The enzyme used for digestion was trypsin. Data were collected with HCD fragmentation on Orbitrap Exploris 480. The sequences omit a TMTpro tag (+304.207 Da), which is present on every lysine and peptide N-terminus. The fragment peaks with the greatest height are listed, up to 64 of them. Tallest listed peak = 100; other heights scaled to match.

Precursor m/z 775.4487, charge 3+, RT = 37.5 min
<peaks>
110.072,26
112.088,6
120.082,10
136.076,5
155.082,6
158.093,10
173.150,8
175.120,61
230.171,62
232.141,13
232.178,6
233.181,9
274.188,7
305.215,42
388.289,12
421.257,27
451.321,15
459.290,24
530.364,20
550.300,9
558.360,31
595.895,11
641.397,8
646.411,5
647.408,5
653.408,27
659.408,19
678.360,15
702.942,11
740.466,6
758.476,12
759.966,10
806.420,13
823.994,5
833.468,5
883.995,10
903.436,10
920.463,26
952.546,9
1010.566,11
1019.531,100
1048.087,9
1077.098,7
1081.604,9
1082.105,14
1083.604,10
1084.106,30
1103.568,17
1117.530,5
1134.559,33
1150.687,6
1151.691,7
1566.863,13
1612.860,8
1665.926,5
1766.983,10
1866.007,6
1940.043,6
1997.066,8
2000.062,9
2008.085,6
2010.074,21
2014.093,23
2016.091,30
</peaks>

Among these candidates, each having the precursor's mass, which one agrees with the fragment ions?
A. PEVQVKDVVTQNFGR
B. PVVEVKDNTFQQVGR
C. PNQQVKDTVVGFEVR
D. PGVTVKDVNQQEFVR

D
Series b and y, matched ions: 3 for A, 2 for B, 3 for C and 24 for D.

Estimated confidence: 0.99
Assignments: 112.09 immonium R-NH3, 120.08 immonium F, 158.09 y1-NH3, 175.12 y1, 274.19 y2, 305.22 whole tag, 421.26 y3, 459.29 b2, 530.36 a3, 550.30 y4, 558.36 b3, 595.90 b6++, 641.40 b4-H2O, 647.41 int(VKD), 653.41 b7++, 659.41 b4, 678.36 y5, 702.94 b8++, 740.47 b5-H2O, 758.48 b5, 759.97 b9++, 806.42 y6, 823.99 b10++, 833.47 y11++, 884.00 y12++, 903.44 y7-NH3, 920.46 y7, 952.55 b12++, 1019.53 y8, 1117.53 y9-NH3, 1134.56 y9, 1566.86 y10, 1665.93 y11, 1766.98 y12